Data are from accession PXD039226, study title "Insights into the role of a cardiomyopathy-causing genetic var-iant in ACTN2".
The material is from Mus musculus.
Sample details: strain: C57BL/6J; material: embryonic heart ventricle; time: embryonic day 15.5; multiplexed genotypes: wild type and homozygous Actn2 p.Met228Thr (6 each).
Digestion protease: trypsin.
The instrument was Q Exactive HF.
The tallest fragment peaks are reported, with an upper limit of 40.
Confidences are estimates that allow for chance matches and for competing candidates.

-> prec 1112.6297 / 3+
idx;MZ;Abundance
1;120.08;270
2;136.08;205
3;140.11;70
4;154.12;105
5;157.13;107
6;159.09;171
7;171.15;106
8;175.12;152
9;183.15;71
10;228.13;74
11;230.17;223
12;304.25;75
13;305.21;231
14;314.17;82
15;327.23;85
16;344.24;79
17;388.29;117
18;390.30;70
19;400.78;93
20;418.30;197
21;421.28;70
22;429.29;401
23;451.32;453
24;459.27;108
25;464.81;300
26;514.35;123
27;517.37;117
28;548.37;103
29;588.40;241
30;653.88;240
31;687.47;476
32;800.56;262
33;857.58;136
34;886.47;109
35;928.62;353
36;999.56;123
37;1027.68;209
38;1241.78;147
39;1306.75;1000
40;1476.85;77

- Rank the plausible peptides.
  (tmtpro)-IVAVIGAVVDVQFDEGLPPILNALEVQGR 0.99

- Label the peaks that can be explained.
  y1 at 175.12, y4 at 459.27, y8 at 886.47, y9 at 999.56, y12 at 1306.75, y12(2+) at 653.88, y14 at 1476.85, b1 at 418.30, b2 at 517.37, b3 at 588.40, b4 at 687.47, b5 at 800.56, b6 at 857.58, b7 at 928.62, b8 at 1027.68, b10 at 1241.78, a1 at 390.30, internal VQ at 228.13, internal VVD at 314.17, internal LPPI at 421.28, F immonium at 120.08, intact tag at 305.21

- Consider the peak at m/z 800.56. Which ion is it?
  At m/z 800.56: b5, corresponding to the first 5 residues (IVAVI), charge 1+.

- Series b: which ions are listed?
  b1, b2, b3, b4, b5, b6, b7, b8 and b10.